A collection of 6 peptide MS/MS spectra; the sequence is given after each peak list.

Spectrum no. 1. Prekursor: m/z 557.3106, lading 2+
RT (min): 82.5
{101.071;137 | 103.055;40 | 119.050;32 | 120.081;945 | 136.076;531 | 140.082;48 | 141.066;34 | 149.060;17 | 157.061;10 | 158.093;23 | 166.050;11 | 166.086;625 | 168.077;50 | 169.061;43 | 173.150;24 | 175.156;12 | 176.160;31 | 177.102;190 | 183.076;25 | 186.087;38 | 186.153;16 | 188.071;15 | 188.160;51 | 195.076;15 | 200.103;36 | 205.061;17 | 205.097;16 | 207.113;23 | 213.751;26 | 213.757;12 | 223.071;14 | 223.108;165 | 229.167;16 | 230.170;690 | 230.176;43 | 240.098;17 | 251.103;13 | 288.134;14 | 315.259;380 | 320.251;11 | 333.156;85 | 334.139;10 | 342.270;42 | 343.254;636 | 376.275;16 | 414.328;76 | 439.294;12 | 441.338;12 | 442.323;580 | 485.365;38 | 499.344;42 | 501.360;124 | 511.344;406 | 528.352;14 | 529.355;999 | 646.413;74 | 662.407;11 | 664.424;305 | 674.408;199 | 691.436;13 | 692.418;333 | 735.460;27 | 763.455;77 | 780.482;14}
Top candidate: (+229.16)-IVSYAQGF
How sure: 99%
Alternatives: none found
Modifications: a TMT 6/10/11-plex tag on the N-terminus; Share of listed intensity explained: 87%; Cleavages seen: 7 of 7
Matched peaks:
101.071	Q immonium
120.081	F immonium
136.076	Y immonium
158.093	int. QG-CO
166.086	y1
186.087	int. QG
200.103	int. AQ
205.097	y2-H2O
223.108	y2
230.170	cleaved tag
251.103	int. SY
315.259	a1
333.156	y3-H2O
334.139	y3-NH3
343.254	b1
414.328	a2
442.323	b2
501.360	a3
511.344	b3-H2O
529.355	b3
664.424	a4
674.408	b4-H2O
692.418	b4
735.460	a5
763.455	b5

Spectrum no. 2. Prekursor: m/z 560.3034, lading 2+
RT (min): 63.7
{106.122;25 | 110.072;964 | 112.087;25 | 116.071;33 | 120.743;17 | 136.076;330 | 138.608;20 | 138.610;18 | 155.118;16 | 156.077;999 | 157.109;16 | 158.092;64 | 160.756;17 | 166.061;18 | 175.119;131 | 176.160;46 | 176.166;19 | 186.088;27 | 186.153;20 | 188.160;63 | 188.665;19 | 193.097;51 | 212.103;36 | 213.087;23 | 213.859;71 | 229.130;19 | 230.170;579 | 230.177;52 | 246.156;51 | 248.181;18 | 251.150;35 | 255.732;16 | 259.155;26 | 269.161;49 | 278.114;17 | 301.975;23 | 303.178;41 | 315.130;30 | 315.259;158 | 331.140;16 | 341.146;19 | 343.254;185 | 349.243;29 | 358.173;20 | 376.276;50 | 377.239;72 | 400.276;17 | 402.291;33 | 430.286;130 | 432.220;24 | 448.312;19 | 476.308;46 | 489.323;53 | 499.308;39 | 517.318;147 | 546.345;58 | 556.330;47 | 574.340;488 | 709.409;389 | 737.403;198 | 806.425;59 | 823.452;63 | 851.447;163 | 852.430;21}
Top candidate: (+229.16)-LSSGYNIH
How sure: 99%
Alternatives: none found
Modifications: a TMT 6/10/11-plex tag on the N-terminus; Share of listed intensity explained: 78%; Cleavages seen: 7 of 7
Matched peaks:
110.072	H immonium
136.076	Y immonium
156.077	y1
230.170	cleaved tag
251.150	y2-H2O
269.161	y2
278.114	int. YN
315.259	a1
343.254	b1
402.291	a2
430.286	b2
489.323	a3
499.308	b3-H2O
517.318	b3
546.345	a4
556.330	b4-H2O
574.340	b4
709.409	a5
737.403	b5
823.452	a6
851.447	b6

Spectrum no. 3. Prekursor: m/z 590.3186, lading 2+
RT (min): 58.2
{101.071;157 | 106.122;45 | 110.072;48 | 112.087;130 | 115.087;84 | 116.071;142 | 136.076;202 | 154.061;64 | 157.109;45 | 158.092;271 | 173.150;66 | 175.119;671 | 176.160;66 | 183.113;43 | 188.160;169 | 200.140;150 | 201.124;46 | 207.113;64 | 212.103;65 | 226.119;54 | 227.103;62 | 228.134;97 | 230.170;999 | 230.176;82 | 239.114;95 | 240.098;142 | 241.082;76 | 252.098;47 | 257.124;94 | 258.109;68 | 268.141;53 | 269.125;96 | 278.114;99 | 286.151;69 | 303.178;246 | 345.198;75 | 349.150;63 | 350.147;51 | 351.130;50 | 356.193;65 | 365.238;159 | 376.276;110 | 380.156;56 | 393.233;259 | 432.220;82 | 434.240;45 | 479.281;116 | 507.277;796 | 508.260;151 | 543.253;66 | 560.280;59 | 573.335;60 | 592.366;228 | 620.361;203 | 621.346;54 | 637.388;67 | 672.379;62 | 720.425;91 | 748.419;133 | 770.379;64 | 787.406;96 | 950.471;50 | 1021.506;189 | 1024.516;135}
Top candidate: (+229.16)-YNLQQ(+0.98)QR
How sure: 98%
Alternatives: none found
Modifications: a TMT 6/10/11-plex tag on the N-terminus and deamidation on Q5; Share of listed intensity explained: 65%; Cleavages seen: 6 of 6
Matched peaks:
101.071	Q immonium
112.087	R-NH3 immonium
136.076	Y immonium
157.109	y1-H2O
158.092	y1-NH3
175.119	y1
200.140	int. NL-CO
228.134	int. NL
230.170	cleaved tag
258.109	int. QQ(+0.98)
286.151	y2-NH3
303.178	y2
356.193	int. NLQ
365.238	a1
393.233	b1
432.220	y3
479.281	a2
507.277	b2
543.253	y4-NH3
560.280	y4
592.366	a3
620.361	b3
720.425	a4
748.419	b4
770.379	y6-NH3
787.406	y6

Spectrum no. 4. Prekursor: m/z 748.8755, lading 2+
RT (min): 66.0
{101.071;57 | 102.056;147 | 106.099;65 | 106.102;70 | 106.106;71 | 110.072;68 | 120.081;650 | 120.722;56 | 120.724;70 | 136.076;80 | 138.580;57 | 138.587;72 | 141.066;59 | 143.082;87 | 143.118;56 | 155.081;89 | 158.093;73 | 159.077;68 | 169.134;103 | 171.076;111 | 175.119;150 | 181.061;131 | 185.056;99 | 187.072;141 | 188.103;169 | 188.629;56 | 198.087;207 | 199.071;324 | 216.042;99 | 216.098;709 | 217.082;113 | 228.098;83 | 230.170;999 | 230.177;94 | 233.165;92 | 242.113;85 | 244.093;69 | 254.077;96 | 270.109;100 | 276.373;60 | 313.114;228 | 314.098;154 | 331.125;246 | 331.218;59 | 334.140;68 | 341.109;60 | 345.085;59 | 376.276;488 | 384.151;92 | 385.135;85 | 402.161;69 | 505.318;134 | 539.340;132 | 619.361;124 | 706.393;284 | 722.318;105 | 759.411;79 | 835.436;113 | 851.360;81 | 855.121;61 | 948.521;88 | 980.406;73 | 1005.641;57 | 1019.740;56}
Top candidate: NTDAFLESNEK(+229.16)
How sure: 99%
Alternatives: none found
Modifications: a TMT 6/10/11-plex tag on K11; Share of listed intensity explained: 64%; Cleavages seen: 9 of 10
Matched peaks:
102.056	E immonium
120.081	F immonium
159.077	int. DA-CO
187.072	int. DA
188.103	a2
198.087	b2-H2O
199.071	b2-NH3
216.098	b2
217.082	int. TD
230.170	cleaved tag
244.093	int. NE
313.114	b3-H2O
314.098	b3-NH3
331.125	b3
334.140	int. DAF
376.276	y1
384.151	b4-H2O
385.135	b4-NH3
402.161	b4
505.318	y2
619.361	y3
706.393	y4
835.436	y5
948.521	y6

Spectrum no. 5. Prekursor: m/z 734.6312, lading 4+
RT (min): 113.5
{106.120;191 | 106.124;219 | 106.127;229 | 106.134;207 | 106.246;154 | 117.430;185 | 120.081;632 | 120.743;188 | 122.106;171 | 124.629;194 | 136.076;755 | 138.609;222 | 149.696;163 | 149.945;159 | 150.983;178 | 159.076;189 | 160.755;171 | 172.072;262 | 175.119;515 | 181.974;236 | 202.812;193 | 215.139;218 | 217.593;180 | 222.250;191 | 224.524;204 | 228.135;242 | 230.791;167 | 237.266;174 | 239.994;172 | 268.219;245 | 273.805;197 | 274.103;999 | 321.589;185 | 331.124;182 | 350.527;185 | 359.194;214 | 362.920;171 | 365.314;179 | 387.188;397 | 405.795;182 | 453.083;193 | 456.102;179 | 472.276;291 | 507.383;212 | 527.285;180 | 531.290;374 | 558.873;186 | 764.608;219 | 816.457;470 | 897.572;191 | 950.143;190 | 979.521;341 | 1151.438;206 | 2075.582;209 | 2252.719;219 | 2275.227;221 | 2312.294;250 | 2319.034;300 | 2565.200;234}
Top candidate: TGDLIVIQLGNAIEDFEQYATLNIER
How sure: 90%
Alternatives: none found
Modifications: none; Share of listed intensity explained: 33%; Cleavages seen: 7 of 25
Matched peaks:
120.081	F immonium
136.076	Y immonium
159.076	b2
175.119	y1
274.103	b3
359.194	a4
387.188	b4
531.290	y4
816.457	y7
979.521	y8

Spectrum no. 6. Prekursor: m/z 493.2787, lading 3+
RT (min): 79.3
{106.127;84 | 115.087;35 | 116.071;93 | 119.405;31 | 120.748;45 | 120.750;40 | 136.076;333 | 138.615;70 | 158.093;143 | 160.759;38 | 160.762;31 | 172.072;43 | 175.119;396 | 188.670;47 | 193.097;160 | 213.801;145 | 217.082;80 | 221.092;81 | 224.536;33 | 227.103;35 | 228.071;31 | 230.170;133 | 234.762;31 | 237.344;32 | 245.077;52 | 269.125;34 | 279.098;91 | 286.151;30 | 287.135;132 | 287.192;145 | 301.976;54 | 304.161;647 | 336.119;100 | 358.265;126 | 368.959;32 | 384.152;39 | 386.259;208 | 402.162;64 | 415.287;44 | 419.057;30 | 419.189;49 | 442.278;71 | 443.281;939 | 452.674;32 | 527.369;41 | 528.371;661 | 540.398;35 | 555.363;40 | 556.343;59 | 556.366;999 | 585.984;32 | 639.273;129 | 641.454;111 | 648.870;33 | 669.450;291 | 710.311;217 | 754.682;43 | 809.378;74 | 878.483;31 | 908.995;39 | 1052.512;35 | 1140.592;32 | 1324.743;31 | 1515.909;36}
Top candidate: (+229.16)-GVGLLVAGYDER
How sure: 99%
Alternatives: none found
Modifications: a TMT 6/10/11-plex tag on the N-terminus; Share of listed intensity explained: 80%; Cleavages seen: 10 of 11
Matched peaks:
136.076	Y immonium
158.093	y1-NH3
175.119	y1
193.097	int. GY-CO
217.082	int. DE-CO
221.092	int. GY
230.170	cleaved tag
245.077	int. DE
279.098	int. YD
286.151	y2-H2O
287.135	y2-NH3
287.192	b1
304.161	y2
336.119	int. GYD
358.265	a2
386.259	b2
402.162	y3-NH3
415.287	a3
419.189	y3
443.281	b3
528.371	a4
556.366	b4
639.273	y5
641.454	a5
669.450	b5
710.311	y6
809.378	y7

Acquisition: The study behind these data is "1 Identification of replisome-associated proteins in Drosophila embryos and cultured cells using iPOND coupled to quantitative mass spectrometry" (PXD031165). The sample derives from Drosophila melanogaster. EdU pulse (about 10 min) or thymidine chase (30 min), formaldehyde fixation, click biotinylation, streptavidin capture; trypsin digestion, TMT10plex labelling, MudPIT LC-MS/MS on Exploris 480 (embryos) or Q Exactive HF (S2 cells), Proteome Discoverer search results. Sample conditions: material: whole embryos; time: 3-5 h after egg laying (post-MZT); extract: iPOND streptavidin pull-down of EdU-labelled nascent chromatin; multiplexed conditions: EdU pulse and thymidine chase replicates. The digesting enzyme was trypsin. The fragmentation method was HCD.